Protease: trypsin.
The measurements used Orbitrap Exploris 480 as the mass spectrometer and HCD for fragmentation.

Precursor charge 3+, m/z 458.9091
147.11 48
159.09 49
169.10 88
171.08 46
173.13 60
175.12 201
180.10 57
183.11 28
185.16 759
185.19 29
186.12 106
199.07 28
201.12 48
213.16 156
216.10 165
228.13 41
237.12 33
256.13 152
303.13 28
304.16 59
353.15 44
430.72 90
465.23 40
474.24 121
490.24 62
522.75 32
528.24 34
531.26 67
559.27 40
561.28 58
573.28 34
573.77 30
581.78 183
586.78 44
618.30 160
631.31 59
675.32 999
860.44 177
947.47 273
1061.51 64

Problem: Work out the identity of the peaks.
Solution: 175.12 [y1 +R] | 304.16 [y2 +E] | 490.24 [y3 +W] | 561.28 [y4 +A] | 618.30 [y5 +G] | 675.32 [y6 +G] | 860.44 [y7 +K[+57.0215]] | 430.72 [y7²⁺] | 947.47 [y8 +S] | 474.24 [y8²⁺] | 1061.51 [y9 +N] | 531.26 [y9²⁺] | 581.78 [y10²⁺ +T] | 631.31 [y11²⁺ +V] | 213.16 [b2 +IV] | 465.23 [y8-H2O²⁺] | 522.75 [y9-NH3²⁺] | 573.28 [y10-NH3²⁺] | 185.16 [a2] | 173.13 [int. VT-CO] | 183.11 [int. VT-H2O] | 201.12 [int. VT] | 216.10 [int. TN] | 303.13 [int. TNS] | 159.09 [W immonium]

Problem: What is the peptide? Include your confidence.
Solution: IVTNSK[+57.0215]GGAWER, fairly high

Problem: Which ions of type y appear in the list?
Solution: y1, y2, y3, y4, y5, y6, y7, y8, y9, y10 and y11.